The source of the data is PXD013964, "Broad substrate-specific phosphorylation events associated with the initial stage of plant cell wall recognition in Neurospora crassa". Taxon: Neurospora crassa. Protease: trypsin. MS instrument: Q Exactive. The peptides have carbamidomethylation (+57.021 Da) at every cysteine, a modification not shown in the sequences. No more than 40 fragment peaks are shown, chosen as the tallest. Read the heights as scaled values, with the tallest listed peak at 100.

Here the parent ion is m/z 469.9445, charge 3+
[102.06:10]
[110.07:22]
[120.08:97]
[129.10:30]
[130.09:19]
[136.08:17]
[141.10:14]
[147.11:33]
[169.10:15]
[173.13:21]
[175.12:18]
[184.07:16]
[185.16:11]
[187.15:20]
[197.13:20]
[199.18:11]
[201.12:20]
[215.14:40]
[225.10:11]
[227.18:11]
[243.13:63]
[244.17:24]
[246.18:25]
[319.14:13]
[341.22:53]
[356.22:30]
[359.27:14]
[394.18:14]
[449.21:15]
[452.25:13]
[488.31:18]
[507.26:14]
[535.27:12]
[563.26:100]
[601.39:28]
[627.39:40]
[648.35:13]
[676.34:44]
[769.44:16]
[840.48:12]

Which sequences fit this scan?
ELSHNLLLELVK, 99%

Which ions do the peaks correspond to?
102.06 -> a1 | 110.07 -> immonium H | 129.10 -> y1-H2O | 130.09 -> y1-NH3 | 147.11 -> y1 | 173.13 -> int LS-CO | 199.18 -> int LL-CO | 201.12 -> int LS | 215.14 -> a2 | 225.10 -> int SH | 227.18 -> int LL | 243.13 -> b2 | 246.18 -> y2 | 341.22 -> int NLL | 356.22 -> int LLE | 359.27 -> y3 | 449.21 -> b4-H2O | 452.25 -> b8-NH3++ | 488.31 -> y4 | 563.26 -> b5-H2O | 601.39 -> y5 | 676.34 -> b6-H2O

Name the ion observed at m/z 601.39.
The signal at m/z 601.39 is annotated y5: the last 5 residues (LELVK), charge 1+.

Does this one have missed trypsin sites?
The peptide contains none.

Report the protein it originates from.
E3 ubiquitin-protein ligase listerin (rkr-1, Q7S834), residues 95 to 106.

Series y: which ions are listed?
y1, y2, y3, y4 and y5.